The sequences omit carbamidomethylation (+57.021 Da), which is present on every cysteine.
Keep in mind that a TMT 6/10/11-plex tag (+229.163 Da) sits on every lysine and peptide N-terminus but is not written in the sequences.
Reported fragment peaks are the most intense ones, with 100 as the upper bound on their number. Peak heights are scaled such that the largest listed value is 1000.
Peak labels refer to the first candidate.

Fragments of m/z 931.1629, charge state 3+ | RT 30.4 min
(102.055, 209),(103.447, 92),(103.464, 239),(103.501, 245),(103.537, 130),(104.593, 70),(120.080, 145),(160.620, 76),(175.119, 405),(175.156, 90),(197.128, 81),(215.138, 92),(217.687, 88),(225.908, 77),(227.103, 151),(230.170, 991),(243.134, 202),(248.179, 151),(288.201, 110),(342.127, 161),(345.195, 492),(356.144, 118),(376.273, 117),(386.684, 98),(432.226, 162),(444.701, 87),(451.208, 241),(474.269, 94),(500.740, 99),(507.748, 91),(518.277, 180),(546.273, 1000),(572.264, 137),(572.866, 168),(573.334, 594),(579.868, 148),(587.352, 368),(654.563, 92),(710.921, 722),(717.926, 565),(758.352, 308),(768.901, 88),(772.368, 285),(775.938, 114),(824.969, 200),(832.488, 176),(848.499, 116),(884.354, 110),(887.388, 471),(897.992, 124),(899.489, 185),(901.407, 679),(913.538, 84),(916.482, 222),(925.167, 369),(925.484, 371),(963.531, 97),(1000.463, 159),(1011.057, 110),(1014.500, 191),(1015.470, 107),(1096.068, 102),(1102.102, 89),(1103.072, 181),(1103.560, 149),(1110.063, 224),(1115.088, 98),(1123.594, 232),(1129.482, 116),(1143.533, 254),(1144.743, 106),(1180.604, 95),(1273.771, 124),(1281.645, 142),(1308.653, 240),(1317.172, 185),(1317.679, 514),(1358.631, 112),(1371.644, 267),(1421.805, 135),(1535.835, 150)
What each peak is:
175.119 → y(1) +R
288.201 → y(2) +L
573.334 → y(5) +PST
1144.743 → y(8) +TLK
572.866 → y(8)++
1273.771 → y(9) +E
710.921 → y(10)++ +F
1535.835 → y(11) +D
824.969 → y(12)++ +I
1123.594 → y(17)++
345.195 → b(1) +D
432.226 → b(2) +S
546.273 → b(3) +N
772.368 → b(5) +PE
901.407 → b(6) +E
1014.500 → b(7) +I
1143.533 → b(8) +E
1371.644 → b(10) +ID
1110.063 → b(15)++
1115.088 → y(17)-NH3++
518.277 → a(3)
925.167 → precursor-H2O+++
925.484 → precursor-NH3+++
197.128 → internal TL-H2O
215.138 → internal TL
227.103 → internal PE
243.134 → internal EI
356.144 → internal PEE
102.055 → immonium E
120.080 → immonium F
230.170 → cleaved tag
Leading candidate: DSNPEEIEIDFETLKPSTLR
Estimated confidence: confident
Other candidates: -
Modified residues: only the fixed ones
Calculated mass: 2790.4693 Da
Error: -0.9 ppm
Intensity explained: 54%
Bond coverage: 14 of 19
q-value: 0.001

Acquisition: The sample was sourced from Gallus gallus. Recorded for this sample: strain: specific-pathogen-free chicken; material: bursa of Fabricius; fraction: 8. The digestion used trypsin. Tandem mass spectra were obtained on Q Exactive Plus by means of HCD fragmentation.